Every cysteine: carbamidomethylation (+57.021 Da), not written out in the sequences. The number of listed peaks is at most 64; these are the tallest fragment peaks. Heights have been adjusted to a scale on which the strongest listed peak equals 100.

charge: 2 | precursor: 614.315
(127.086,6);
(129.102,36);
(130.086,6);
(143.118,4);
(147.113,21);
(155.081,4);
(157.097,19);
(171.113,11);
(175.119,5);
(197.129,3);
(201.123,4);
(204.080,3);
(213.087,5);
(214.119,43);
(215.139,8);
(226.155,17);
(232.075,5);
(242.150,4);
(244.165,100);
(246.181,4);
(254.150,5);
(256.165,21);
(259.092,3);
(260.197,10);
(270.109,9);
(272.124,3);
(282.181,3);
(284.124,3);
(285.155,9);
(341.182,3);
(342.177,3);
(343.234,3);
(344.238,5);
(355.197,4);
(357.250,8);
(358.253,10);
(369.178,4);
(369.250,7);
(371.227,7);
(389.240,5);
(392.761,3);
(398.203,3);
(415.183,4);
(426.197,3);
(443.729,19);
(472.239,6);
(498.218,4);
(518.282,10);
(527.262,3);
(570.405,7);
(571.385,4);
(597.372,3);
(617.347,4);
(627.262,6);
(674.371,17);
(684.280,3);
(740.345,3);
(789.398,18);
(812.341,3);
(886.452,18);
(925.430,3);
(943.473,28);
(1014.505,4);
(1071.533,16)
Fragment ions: 147.11 is y1, 260.20 is y2, 389.24 is y3, 518.28 is y4, 617.35 is y5, 674.37 is y6, 789.40 is y7, 886.45 is y8, 443.73 is y8++, 943.47 is y9, 472.24 is y9++, 1014.51 is y10, 1071.53 is y11, 157.10 is b1, 214.12 is b2, 285.16 is b3, 342.18 is b4, 130.09 is y1-NH3, 371.23 is y3-H2O, 527.26 is y11-H2O++, 129.10 is a1, 127.09 is int(GP-CO), 155.08 is int(GP), 213.09 is int(PD), 259.09 is int(EE), 270.11 is int(GPD), 272.12 is int(DGV), 369.18 is int(PDGV), 415.18 is int(GVEE), 498.22 is int(PDGVE), 627.26 is int(PDGVEE)
Likeliest peptide: (+43.01)-LGAGPDGVEEIK
Est. probability: 0.99
Mods: carbamylation on the N-terminus
Monoisotopic mass: 1226.6143 Da
Matched intensity: 56%
Taxon: Homo sapiens
Order taken from the database: none

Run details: The sample comes from Homo sapiens. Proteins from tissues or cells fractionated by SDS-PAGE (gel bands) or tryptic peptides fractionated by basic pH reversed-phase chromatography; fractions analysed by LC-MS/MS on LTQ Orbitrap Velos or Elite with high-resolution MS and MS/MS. The sample: clinical group: histologically normal; time: adult; material: CD4+ T cells; extract: basic reversed-phase peptide fractionation; method: basic reversed-phase fractionation, LTQ Orbitrap Elite; fraction: 12. Digest: trypsin. Precursors were fragmented using HCD.